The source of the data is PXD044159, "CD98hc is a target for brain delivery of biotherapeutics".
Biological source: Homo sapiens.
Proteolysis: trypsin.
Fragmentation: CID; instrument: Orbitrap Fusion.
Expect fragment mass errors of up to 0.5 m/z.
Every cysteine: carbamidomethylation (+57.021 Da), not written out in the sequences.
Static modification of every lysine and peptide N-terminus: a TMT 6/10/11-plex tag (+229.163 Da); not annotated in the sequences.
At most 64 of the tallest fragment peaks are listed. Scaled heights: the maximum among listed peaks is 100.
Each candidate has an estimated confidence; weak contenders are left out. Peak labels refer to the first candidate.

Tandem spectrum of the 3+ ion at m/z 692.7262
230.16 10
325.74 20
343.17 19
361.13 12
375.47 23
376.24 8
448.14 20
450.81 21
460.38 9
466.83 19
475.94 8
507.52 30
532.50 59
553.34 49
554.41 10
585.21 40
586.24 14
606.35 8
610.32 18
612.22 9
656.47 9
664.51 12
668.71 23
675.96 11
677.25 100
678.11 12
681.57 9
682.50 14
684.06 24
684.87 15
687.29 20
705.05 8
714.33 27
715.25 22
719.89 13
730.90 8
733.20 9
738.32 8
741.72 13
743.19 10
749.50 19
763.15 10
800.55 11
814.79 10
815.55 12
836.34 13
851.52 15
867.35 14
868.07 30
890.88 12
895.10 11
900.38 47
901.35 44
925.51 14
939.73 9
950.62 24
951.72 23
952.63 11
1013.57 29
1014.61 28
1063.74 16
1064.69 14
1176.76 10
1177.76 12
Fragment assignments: 343.17 (b1), 448.14 (y3), 450.81 (y6 2+), 475.94 (b7 2+), 507.52 (y7 2+), 532.50 (b8 2+), 553.34 (b3), 554.41 (b3 iso1), 585.21 (y4), 586.24 (y4 iso1), 664.51 (y10 2+), 714.33 (y5), 749.50 (b5), 836.34 (b6), 867.35 (y14 2+), 895.10 (b13 2+), 900.38 (y6), 950.62 (b7), 1013.57 (y7), 1063.74 (b8), 1176.76 (b9)
Plausible peptides:
1) IPLPVSNILWEHCIR (99%)
Chemical formula: C93[13C]4H155N24[15N]O23S | Explained intensity: 41% | Bonds covered: 11 of 14 | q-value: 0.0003 | Source protein: Syndetin (VPS50, Q96JG6) | Position in protein: 839-853 | Organism: Homo sapiens | Measured neutral mass: 2075.157 Da | Order taken from the database: P2-L3, P4-V5, I14-R15